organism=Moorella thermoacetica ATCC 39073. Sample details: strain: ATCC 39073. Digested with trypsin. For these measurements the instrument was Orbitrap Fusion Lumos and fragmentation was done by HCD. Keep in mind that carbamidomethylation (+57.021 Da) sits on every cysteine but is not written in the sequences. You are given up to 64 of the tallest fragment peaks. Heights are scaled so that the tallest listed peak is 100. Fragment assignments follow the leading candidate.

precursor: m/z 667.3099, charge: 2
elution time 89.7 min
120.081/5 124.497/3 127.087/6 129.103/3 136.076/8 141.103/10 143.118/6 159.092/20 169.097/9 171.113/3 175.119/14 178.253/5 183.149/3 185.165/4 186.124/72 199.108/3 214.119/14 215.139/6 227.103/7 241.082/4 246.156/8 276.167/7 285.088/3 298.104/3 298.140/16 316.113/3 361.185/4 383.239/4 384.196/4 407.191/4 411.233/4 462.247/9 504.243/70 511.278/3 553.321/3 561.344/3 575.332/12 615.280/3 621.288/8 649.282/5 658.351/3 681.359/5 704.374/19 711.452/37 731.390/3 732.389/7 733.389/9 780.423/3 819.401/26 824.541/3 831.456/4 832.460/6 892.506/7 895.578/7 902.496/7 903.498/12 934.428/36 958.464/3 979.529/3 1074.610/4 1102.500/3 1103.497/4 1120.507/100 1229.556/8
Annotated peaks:
ion	m/z
y1	175.12
y2	276.17
y3	462.25
y4	575.33
y5	704.37
y6	819.40
y7	934.43
y8	1120.51
b2	214.12
y8-H2O	1102.50
a2	186.12
imm W	159.09
Leading candidate: NVWDDELWTR, 99%
Calculated monoisotopic mass: 1332.6099 Da
Mass error: -3.5 ppm
Share of listed intensity explained: 47%
Bond coverage: 8 of 9
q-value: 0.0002
Neutral mass: 1332.605 Da
Peptide ends: one end was not made by the enzyme
Stretches of unproven order: N1-V2